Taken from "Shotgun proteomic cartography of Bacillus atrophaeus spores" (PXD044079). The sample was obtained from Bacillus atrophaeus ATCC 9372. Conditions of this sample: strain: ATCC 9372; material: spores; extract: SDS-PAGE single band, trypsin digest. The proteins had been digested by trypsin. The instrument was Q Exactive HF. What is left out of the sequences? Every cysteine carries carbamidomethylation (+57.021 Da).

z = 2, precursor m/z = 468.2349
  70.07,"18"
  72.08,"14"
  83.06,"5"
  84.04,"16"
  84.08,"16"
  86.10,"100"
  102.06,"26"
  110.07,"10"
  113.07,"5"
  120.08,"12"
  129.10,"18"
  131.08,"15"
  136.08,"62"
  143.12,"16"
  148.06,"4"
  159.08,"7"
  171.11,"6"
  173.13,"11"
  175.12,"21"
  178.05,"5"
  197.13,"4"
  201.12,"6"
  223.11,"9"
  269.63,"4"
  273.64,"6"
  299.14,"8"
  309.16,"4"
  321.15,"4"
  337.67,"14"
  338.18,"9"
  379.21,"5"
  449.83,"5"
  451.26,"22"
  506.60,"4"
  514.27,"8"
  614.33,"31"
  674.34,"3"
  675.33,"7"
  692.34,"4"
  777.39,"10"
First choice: ASYYLYR
Certainty: high, 99%
Could also be: nothing close
Explained intensity: 51% | Bond coverage: 5 of 6 | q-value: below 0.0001 | Protein: Nucleoside-diphosphate-sugar epimerase (BATR1942_12880, A0ABN3ZER5) | Species: Bacillus atrophaeus | Precursor neutral mass: 934.455 Da | Order not shown by the fragments: A1-S2
Assigned peaks:
* 86.10 = imm(L/I)
* 131.08 = a2
* 136.08 = imm(Y)
* 159.08 = b2
* 175.12 = y1
* 321.15 = y2-NH3
* 338.18 = y2
* 451.26 = y3
* 614.33 = y4
* 777.39 = y5